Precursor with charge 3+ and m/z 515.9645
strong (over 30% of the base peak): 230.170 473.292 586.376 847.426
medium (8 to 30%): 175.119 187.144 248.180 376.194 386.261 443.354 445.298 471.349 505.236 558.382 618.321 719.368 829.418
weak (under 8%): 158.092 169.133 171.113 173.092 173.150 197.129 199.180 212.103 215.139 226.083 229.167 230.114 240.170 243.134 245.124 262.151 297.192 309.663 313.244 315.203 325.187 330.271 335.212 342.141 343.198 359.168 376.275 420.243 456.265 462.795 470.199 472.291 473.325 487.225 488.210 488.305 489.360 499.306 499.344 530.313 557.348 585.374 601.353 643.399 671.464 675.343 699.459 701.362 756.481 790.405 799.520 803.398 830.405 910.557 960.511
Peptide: DK[TMT6plex]ILGATIENSR
Assignment confidence: near certain, 99%
Molecular formula: C63[13C]4H117N18[15N]O22
Calculated monoisotopic mass: 1544.8725 Da
Explained intensity: 83%
Bonds covered: 10 of 11
Organism: Homo sapiens
Residues the ladder does not order: D1-K2
Marked peaks: b(2) = 473.292, b(3) = 586.376, y(8) = 847.426, whole tag = 230.170, y(4) = 505.236, a(3) = 558.382, y(5) = 618.321, y(6) = 719.368, y(3) = 376.194, y(1) = 175.119, a(2) = 445.298, int(TI-CO) = 187.144, int(K[TMT6plex]I-CO) = 443.354, int(K[TMT6plex]I) = 471.349, y(8)-H2O = 829.418, y(9) = 960.511, y(3)-NH3 = 359.168, int(LG) = 171.113, y(7) = 790.405, b(4) = 699.459, y(4)-H2O = 487.225, int(TI) = 215.139, y(2) = 262.151, y(2)-NH3 = 245.124, y(1)-NH3 = 158.092, int(GAT) = 230.114, y(8)-NH3 = 830.405, int(IE) = 243.134, int(GAT-H2O) = 212.103, b(5) = 756.481, b(2)-NH3 = 456.265, y(4)-NH3 = 488.210, int(LGAT) = 343.198, int(TI-H2O) = 197.129, a(4) = 671.464, y(5)++ = 309.663, int(AT) = 173.092, b(7)-H2O = 910.557, y(6)-H2O = 701.362

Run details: Species of origin: Homo sapiens. Cryo-pulverized tissue lysed in 8 M urea, reduced, alkylated, LysC/trypsin digested, TMT 10-plex labelled, high-pH reversed-phase fractionated (24 fractions), nanoLC C18 50 cm, 180 min gradient, Q Exactive DDA HCD. The sample: material: lung tissue; clinical group: never-smoker lung adenocarcinoma without EGFR or ALK alteration; extract: tryptic peptides, high-pH reversed-phase fraction, global proteome; fraction: 6. Proteolytic enzyme: trypsin. Spectra from Q Exactive, fragmentation method HCD.